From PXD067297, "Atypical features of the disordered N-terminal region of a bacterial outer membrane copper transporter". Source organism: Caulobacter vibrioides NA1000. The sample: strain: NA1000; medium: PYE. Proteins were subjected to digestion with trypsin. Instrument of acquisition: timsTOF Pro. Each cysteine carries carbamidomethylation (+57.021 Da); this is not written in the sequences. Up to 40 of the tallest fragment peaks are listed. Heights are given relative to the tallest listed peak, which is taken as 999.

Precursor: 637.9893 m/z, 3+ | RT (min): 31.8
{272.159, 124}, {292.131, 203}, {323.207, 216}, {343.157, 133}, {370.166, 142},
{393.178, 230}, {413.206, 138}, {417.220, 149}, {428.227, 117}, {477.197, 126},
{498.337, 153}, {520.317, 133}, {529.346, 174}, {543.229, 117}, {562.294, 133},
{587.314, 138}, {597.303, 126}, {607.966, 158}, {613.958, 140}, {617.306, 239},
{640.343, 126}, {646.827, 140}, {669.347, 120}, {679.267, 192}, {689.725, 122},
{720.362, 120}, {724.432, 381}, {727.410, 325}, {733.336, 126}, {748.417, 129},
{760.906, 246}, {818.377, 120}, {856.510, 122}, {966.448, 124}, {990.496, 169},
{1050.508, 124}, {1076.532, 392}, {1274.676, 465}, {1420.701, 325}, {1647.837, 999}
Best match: TYGAVEVDESHPEPLIR
Estimated probability: 90%
PTMs: none
Precursor mass error: +4.5 ppm
Explained intensity: 30%
Bond coverage: 6 of 16
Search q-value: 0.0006
From protein: Protease HtpX homolog (htpX, B8H051)
Species: Caulobacter vibrioides
Precursor neutral mass: 1910.946 Da
Peak annotations:
498.337	y4
724.432	y6
1420.701	y12
1647.837	y15
393.178	b4
720.362	b7
292.131	internal YGA